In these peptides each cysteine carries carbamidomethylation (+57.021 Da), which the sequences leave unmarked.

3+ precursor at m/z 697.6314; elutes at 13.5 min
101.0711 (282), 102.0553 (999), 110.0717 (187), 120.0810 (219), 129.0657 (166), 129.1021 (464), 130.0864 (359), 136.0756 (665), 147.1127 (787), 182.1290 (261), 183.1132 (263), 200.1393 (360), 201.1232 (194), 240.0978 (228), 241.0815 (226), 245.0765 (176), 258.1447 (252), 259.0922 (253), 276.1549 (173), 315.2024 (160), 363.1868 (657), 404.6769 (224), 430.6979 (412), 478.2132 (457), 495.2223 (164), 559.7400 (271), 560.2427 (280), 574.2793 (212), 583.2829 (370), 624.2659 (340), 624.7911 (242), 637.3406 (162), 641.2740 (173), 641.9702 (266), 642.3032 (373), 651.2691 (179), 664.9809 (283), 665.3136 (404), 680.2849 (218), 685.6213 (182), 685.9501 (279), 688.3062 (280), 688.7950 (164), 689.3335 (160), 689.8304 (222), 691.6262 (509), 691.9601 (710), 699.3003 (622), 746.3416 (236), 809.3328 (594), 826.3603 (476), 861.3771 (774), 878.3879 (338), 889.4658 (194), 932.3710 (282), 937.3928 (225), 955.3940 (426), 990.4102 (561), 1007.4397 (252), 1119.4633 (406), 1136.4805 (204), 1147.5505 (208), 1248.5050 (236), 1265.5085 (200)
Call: QVTRDYDEEEQGYDSEK
Reliability: 99%
Molecular formula: C86H127N23O38; Intensity explained: 73%; Backbone bonds with an ion: 10 of 16; From protein: Serine/arginine-rich splicing factor 11 (SRSF11, Q05519); Location: 420-436; Taxon: Homo sapiens
Interpreted peaks: 101.07 a1, 102.06 imm. E, 129.10 y1-H2O, 130.09 y1-NH3, 136.08 imm. Y, 147.11 y1, 183.11 internal VT-H2O, 200.14 a2, 201.12 internal VT, 241.08 internal EE-H2O, 245.08 internal DE, 258.14 y2-H2O, 259.09 internal EE, 276.15 y2, 363.19 y3, 404.68 y7-H2O^2, 430.70 b7-H2O^2, 478.21 y4, 495.22 b8-H2O^2, 559.74 b9-H2O^2, 560.24 b9-H2O^2+i, 583.28 b5-NH3, 624.27 b10-H2O^2, 641.27 y5, 680.28 y6-H2O, 691.63 p-H2O^3, 691.96 p-NH3^3, 746.34 b6-NH3, 809.33 y7-NH3, 826.36 y7, 861.38 b7-NH3, 878.39 b7, 932.37 y15^2, 937.39 y8-H2O, 955.39 y8, 990.41 b8-NH3, 1007.44 b8, 1119.46 b9-NH3, 1136.48 b9, 1248.51 b10-NH3, 1265.51 b10

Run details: The sample is from Homo sapiens. Sample details: method: Q Exactive, LC-MS/MS. Digestion: trypsin. The method of fragmentation was HCD.